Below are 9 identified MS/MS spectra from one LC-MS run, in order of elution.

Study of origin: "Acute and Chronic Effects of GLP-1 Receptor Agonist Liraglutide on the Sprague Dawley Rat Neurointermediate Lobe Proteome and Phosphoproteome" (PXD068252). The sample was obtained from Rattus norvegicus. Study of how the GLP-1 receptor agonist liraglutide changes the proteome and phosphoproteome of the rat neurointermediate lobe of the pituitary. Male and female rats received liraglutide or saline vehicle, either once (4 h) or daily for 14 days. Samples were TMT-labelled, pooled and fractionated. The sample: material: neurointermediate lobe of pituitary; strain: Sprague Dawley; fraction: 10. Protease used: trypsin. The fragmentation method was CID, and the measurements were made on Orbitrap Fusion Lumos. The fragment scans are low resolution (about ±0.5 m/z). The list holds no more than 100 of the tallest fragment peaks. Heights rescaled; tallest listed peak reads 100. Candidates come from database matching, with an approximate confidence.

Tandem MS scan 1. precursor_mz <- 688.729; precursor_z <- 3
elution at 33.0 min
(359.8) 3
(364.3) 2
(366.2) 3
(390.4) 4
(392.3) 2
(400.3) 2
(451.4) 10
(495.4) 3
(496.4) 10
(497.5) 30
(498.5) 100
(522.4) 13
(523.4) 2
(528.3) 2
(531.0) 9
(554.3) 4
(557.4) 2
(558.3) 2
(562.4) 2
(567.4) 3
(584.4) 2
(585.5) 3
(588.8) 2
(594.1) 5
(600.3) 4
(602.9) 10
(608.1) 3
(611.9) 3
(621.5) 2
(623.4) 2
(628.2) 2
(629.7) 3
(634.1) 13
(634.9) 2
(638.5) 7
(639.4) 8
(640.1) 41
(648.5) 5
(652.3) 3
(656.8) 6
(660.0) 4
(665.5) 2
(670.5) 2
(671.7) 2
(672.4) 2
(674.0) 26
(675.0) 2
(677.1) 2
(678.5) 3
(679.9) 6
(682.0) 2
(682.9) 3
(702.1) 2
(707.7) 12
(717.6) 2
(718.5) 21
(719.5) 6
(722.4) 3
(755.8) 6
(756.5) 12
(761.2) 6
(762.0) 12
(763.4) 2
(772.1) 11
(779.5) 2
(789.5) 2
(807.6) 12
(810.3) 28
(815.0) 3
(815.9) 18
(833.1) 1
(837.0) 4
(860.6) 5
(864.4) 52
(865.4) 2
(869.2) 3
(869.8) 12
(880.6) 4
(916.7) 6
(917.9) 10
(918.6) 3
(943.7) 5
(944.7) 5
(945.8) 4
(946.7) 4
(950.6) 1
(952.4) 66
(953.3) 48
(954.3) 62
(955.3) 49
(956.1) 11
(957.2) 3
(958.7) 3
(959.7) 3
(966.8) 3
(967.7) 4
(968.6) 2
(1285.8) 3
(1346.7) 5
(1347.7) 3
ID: (+304.21)-SGSSRPQAEAAPVAK(+304.21), probability 99%
Bond coverage: 10 of 14
Fragment matches: y1 451.4, y2 522.4, y3 621.5, y4 718.5, y5 789.5, y6 860.6, y7 2+ 495.4, y8 2+ 531.0, y10 1285.8, y14 2+ 837.0, b9 2+ 602.9, b10 2+ 638.5, b11 1346.7, b11 2+ 674.0, b12 2+ 722.4, b13 2+ 772.1, b14 2+ 807.6, a1 364.3, y2 13C 523.4, y4 13C 719.5, b11 13C 1347.7

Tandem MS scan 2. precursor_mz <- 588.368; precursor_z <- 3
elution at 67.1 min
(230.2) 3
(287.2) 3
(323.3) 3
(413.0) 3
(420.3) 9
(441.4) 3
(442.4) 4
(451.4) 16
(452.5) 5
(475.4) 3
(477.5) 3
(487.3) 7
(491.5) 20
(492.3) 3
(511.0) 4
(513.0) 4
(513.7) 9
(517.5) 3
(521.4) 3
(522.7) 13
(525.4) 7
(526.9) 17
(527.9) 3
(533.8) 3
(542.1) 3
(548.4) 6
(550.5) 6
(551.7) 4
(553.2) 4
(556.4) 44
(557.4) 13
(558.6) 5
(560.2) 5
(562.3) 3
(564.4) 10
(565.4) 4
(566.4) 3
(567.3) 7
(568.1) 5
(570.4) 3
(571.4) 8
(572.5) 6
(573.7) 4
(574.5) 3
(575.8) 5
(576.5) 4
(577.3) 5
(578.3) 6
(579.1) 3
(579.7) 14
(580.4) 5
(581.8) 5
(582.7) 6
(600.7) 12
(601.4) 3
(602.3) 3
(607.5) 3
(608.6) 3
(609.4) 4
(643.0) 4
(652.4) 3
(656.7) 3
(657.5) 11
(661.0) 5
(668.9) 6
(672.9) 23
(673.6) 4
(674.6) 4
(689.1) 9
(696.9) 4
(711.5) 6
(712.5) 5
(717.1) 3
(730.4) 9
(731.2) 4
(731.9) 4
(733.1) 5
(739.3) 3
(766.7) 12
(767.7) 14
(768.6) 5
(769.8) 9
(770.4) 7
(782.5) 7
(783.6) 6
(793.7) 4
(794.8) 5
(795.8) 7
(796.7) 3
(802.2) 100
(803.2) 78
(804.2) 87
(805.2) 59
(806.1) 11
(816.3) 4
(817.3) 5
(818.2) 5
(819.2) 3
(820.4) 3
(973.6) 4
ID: (+304.21)-DK(+304.21)EAFIK(+304.21), probability 85%
Bond coverage: 5 of 6
Fragment matches: y1 451.4, y2 564.4, y3 711.5, y4 782.5, y6 2+ 672.9, b1 420.3, b3 2+ 491.5, b4 2+ 526.9, b5 2+ 600.7, y1 13C 452.5, y2 13C 565.4

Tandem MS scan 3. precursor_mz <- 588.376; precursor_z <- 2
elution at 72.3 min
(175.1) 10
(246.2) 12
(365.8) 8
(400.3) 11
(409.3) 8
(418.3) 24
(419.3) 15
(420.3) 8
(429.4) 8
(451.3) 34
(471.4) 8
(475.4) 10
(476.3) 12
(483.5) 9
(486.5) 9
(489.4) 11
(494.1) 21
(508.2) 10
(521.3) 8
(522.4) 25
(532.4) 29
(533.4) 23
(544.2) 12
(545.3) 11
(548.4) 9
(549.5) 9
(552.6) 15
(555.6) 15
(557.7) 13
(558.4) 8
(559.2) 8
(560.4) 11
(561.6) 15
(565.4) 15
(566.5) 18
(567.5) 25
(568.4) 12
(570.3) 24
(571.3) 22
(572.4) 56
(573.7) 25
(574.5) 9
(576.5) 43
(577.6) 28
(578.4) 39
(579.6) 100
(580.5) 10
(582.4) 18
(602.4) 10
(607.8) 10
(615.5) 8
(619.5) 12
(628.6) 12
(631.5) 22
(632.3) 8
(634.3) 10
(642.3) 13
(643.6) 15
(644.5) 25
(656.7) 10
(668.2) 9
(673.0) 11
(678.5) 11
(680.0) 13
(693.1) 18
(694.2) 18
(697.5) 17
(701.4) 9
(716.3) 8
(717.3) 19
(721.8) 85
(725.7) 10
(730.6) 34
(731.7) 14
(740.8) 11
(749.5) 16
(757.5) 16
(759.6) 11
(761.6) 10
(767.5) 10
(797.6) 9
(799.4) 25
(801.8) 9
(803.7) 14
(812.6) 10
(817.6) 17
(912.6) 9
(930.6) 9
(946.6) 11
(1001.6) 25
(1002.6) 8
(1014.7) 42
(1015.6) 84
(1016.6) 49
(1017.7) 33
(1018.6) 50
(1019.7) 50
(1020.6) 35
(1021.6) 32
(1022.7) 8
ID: (+304.21)-NIVVSLAR, probability 90%
Bond coverage: 7 of 7
Protein: Huntingtin (Htt, P51111)
Fragment matches: y1 175.1, y2 246.2, y6 644.5, y7 757.5, b2 532.4, b3 631.5, b4 730.6, b5 817.6, b6 930.6, b7 1001.6, b6-H2O 912.6, p-H2O 2+ 579.6, b3 13C 632.3, b4 13C 731.7, b7 13C 1002.6

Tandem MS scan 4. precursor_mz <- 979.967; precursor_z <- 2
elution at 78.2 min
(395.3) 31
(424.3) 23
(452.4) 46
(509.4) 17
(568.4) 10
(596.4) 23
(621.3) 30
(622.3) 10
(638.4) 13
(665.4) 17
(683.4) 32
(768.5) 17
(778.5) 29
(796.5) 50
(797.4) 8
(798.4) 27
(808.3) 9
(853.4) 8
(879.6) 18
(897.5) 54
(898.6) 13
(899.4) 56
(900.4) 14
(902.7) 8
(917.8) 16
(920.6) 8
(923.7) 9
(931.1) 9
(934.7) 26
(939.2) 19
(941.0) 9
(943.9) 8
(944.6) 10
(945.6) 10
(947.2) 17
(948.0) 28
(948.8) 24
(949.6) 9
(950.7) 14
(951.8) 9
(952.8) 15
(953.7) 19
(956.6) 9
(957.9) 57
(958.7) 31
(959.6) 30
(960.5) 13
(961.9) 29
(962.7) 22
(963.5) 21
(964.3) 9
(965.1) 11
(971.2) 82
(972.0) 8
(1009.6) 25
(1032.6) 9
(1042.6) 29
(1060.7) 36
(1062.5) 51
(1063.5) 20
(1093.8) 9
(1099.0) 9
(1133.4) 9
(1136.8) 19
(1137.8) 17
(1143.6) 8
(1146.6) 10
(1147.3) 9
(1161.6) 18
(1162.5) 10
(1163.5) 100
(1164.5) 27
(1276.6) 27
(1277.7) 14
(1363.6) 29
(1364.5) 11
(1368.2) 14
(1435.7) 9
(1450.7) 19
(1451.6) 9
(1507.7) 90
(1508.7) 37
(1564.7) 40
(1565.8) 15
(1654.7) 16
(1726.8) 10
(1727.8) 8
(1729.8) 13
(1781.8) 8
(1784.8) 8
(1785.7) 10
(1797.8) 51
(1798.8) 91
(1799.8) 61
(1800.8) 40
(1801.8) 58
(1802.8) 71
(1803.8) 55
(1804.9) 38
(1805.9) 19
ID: (+304.21)-FGSSITYTC(+57.02)NEGYR, probability 99%
Bond coverage: 12 of 13
Fragment matches: y3 395.3, y5 638.4, y6 798.4, y7 899.4, y8 1062.5, y9 1163.5, y10 1276.6, y11 1363.6, y12 1450.7, y13 1507.7, b1 452.4, b2 509.4, b3 596.4, b4 683.4, b5 796.5, b6 897.5, b7 1060.7, b8 1161.6, b10 1435.7, b11 1564.7, b13 1784.8, y5-NH3 621.3, b4-H2O 665.4, b5-H2O 778.5, b6-H2O 879.6, b7-H2O 1042.6, b8-H2O 1143.6, a1 424.3, a3 568.4, a5 768.5, a7 1032.6, p-H2O 2+ 971.2, y5-NH3 13C 622.3, b5 13C 797.4, b6 13C 898.6, y7 13C 900.4, y8 13C 1063.5, b8 13C 1162.5, y9 13C 1164.5, y10 13C 1277.7, y11 13C 1364.5, y12 13C 1451.6, y13 13C 1508.7, b11 13C 1565.8, b13 13C 1785.7

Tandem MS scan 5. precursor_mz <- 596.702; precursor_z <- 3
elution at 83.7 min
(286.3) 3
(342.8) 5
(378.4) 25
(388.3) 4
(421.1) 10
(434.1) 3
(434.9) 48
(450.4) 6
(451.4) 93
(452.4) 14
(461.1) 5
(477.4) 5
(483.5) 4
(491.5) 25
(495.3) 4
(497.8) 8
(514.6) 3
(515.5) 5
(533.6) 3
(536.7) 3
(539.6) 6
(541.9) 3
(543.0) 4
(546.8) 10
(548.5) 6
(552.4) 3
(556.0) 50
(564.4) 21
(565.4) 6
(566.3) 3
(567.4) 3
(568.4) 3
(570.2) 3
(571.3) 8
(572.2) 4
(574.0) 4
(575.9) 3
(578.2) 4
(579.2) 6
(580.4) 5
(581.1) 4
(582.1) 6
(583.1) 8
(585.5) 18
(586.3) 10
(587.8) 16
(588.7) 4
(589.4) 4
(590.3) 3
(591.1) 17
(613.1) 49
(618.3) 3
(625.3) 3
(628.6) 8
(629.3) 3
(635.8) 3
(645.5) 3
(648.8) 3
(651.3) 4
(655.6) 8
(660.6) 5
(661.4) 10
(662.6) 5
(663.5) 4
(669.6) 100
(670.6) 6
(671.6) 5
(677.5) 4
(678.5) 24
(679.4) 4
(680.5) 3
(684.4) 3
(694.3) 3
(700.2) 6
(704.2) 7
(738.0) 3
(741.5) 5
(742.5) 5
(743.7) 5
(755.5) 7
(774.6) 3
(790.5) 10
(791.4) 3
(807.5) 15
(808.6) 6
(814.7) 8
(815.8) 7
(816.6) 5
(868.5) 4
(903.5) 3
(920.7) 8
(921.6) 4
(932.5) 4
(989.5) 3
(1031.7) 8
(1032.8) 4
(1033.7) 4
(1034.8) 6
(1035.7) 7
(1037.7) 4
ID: (+304.21)-EHLAILENIK(+304.21), probability 99%
Bond coverage: 8 of 9
Protein: Ubiquitin-conjugating enzyme E2 Q2 (Ube2q2l, A6JZZ5)
Fragment matches: y1 451.4, y2 564.4, y3 678.5, y4 807.5, y5 920.7, b2 571.3, b3 684.4, b4 755.5, b4 2+ 378.4, b5 868.5, b5 2+ 434.9, b6 2+ 491.5, b7 2+ 556.0, b8 2+ 613.1, b9 2+ 669.6, y3-NH3 661.4, y4-NH3 790.5, p-H2O 3+ 591.1, y1 13C 452.4, y2 13C 565.4, b2 13C 572.2, y3-NH3 13C 662.6, y3 13C 679.4, y4-NH3 13C 791.4, y4 13C 808.6, y5 13C 921.6

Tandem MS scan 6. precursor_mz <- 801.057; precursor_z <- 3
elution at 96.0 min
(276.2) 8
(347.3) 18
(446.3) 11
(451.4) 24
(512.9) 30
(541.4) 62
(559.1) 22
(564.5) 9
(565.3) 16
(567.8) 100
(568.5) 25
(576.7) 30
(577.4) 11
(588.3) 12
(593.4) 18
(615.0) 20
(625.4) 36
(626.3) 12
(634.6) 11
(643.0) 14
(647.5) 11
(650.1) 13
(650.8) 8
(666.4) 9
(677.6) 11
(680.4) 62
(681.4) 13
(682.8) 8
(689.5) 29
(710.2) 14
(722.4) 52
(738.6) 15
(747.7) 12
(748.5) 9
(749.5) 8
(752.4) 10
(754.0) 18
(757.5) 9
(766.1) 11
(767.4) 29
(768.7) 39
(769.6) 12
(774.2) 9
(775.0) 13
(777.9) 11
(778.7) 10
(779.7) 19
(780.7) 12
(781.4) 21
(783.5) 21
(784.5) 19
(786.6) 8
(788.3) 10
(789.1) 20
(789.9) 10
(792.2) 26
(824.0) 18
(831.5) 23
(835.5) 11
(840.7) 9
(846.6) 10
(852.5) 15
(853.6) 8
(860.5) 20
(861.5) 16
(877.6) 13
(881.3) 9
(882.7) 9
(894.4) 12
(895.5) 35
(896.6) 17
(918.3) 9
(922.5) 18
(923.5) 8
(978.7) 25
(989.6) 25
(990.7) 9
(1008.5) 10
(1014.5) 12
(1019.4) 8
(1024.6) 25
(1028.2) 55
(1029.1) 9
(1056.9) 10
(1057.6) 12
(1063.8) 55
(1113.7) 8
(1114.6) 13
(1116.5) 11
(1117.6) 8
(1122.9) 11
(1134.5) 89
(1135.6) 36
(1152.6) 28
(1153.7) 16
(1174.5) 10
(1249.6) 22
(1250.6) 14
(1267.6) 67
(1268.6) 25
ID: (+304.21)-DFLSQEGADPDSIEM(+15.99)VATR, probability 99%
Bond coverage: 15 of 18
Protein: Laminin subunit beta-2 (Lamb2, P15800)
Fragment matches: y2 276.2, y3 347.3, y4 446.3, y5 593.4, y6 722.4, y7 835.5, y8 922.5, y10 1134.5, y10 2+ 567.8, y11 1249.6, y11 2+ 625.4, y13 2+ 689.5, y14 2+ 754.0, b3 680.4, b4 767.4, b5 895.5, b6 1024.6, b6 2+ 512.9, b7 2+ 541.4, b8 1152.6, b9 1267.6, b9 2+ 634.6, b10 2+ 682.8, b13 2+ 840.7, b15 2+ 978.7, b16 2+ 1028.2, b17 2+ 1063.8, b3 13C 681.4, b5 13C 896.6, y8 13C 923.5, y10 13C 1135.6, b8 13C 1153.7, y11 13C 1250.6, b9 13C 1268.6

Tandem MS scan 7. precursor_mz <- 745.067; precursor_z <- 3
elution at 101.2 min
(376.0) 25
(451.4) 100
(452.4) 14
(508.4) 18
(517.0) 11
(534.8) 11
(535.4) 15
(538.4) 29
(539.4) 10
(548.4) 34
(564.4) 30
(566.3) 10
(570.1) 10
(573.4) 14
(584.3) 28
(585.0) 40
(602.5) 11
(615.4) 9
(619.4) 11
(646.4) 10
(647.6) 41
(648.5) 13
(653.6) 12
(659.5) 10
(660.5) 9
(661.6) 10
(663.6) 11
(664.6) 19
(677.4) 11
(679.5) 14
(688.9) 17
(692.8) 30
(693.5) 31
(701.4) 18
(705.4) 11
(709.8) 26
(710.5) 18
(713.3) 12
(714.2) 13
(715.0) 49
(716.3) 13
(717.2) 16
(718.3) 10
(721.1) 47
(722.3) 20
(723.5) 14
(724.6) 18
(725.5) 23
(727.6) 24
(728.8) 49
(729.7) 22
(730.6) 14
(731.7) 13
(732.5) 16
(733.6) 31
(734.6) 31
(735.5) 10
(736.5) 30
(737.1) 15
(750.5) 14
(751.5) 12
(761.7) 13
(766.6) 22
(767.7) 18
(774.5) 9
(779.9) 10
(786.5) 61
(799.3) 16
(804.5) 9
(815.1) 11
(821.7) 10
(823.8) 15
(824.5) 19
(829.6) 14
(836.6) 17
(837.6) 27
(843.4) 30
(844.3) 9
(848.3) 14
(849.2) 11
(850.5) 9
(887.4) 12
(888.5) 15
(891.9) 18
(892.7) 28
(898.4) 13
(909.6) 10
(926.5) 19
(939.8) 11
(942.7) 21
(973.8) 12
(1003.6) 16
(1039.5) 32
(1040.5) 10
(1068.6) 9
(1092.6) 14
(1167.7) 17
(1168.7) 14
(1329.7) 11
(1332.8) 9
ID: (+304.21)-ILDGM(+15.99)FAVC(+57.02)GVPDSK(+304.21), probability 90%
Bond coverage: 8 of 14
Protein: Histidine--tRNA ligase, cytoplasmic (Hars1, Q4QQV4)
Fragment matches: y1 451.4, y2 538.4, y3 653.6, y4 750.5, b3 646.4, b5 850.5, b7 1068.6, b7 2+ 534.8, b8 1167.7, b8 2+ 584.3, b11-H2O 2+ 733.6, b10 2+ or y10 2+ 692.8, y1 13C 452.4, y2 13C 539.4, b8 13C 1168.7

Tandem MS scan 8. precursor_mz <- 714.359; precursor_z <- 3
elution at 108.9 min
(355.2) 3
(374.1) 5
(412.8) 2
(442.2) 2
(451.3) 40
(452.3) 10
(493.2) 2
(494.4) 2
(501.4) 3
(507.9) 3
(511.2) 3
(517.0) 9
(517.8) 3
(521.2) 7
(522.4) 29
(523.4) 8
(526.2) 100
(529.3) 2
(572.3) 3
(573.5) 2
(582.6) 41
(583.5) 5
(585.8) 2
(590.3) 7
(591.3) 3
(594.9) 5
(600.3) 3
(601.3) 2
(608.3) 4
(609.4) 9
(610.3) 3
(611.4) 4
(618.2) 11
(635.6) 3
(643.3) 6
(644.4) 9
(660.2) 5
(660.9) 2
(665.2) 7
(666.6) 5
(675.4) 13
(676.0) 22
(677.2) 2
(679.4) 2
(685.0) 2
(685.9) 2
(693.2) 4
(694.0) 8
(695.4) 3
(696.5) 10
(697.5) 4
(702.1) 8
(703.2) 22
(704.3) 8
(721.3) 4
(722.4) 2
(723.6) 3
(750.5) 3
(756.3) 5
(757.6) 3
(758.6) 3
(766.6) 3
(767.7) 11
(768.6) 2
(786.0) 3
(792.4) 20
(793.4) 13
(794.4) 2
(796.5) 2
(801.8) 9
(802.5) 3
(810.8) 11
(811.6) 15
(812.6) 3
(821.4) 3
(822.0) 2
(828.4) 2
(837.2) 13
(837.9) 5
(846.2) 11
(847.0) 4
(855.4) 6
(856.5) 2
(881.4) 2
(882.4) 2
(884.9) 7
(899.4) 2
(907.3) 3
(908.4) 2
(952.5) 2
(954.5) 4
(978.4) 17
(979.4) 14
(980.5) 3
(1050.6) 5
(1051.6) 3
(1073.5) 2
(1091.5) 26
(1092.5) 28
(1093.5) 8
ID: (+42.01)-SDEFSLADALPEQSSAK(+304.21), probability 99%
Bond coverage: 12 of 16
Protein: MAPK-interacting and spindle-stabilizing protein-like (Mapk1ip1l, A6KE44)
Fragment matches: y1 451.3, y2 522.4, y3 609.4, y4 696.5, y7 1050.6, y7 2+ 526.2, y8 2+ 582.6, y9 2+ 618.2, y10 2+ 675.4, y12 2+ 767.7, b3 374.1, b4 521.2, b5 608.3, b6 721.3, b7 792.4, b8 907.3, b9 978.4, b10 1091.5, b16 2+ 846.2, b5-H2O 590.3, b10-H2O 1073.5, b15 2+ or y13 2+ 810.8, y1 13C 452.3, y2 13C 523.4, b5-H2O 13C 591.3, y3 13C 610.3, y4 13C 697.5, b7 13C 793.4, b8 13C 908.4, y7 13C 1051.6

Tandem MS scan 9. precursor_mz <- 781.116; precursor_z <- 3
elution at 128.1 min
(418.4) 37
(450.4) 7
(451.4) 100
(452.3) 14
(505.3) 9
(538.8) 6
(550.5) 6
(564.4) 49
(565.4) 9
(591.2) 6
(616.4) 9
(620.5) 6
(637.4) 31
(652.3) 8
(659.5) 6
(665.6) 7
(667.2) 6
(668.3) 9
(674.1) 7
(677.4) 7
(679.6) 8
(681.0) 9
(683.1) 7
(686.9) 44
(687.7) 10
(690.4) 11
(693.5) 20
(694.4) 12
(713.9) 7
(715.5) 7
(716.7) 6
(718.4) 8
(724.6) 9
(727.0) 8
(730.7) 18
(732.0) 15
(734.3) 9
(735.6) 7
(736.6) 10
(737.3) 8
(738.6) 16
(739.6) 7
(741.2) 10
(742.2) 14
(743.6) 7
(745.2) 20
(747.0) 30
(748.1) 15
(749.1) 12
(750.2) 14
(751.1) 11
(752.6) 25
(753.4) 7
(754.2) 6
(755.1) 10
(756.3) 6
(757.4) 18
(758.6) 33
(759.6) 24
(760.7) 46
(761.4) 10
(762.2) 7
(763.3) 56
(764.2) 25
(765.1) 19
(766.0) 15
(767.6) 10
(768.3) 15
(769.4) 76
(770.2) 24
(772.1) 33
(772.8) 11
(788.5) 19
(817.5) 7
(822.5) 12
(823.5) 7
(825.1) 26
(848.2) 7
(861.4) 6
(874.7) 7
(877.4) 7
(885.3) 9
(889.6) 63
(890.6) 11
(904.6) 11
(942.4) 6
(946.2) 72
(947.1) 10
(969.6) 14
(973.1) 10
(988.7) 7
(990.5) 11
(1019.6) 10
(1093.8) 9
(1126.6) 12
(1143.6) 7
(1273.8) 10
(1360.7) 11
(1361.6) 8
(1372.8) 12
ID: (+304.21)-LPSGEPLQFVFEEIK(+304.21), probability 99%
Bond coverage: 10 of 14
Fragment matches: y1 451.4, y2 564.4, y3 693.5, y4 822.5, y5 969.6, b1 418.4, b4 659.5, b5 788.5, b8 1126.6, b9 1273.8, b9 2+ 637.4, b10 1372.8, b10 2+ 686.9, b11 2+ 760.7, b12 2+ 825.1, b13 2+ 889.6, b14 2+ 946.2, y1 13C 452.3, y2 13C 565.4, y3 13C 694.4, y4 13C 823.5